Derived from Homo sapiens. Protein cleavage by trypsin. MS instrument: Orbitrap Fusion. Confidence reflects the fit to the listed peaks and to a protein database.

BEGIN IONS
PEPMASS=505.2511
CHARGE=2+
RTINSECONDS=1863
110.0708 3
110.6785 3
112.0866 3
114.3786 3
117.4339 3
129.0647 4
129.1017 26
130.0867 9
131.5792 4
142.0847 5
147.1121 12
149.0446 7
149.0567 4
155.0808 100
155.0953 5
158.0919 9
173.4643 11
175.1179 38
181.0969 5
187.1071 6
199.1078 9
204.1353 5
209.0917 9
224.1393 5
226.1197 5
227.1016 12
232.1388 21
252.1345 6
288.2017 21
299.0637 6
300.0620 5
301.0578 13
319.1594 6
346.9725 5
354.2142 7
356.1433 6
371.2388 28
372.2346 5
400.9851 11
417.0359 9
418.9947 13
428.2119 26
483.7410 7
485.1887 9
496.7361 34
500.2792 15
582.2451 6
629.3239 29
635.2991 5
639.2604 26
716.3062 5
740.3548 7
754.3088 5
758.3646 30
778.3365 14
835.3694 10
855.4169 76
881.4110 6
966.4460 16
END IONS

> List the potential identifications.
{"EPPGEEPVR": "99%"}

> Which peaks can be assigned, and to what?
imm(R-NH3) at 112.0866, y1-NH3 at 158.0919, y1 at 175.1179, a2 at 199.1078, b2-H2O at 209.0917, b2 at 227.1016, int PPG at 252.1345, y3-NH3 at 354.2142, int EEP at 356.1433, y3 at 371.2388, precursor-NH3^2 at 496.7361, y4 at 500.2792, y5 at 629.3239, b6 at 639.2604, b8 at 835.3694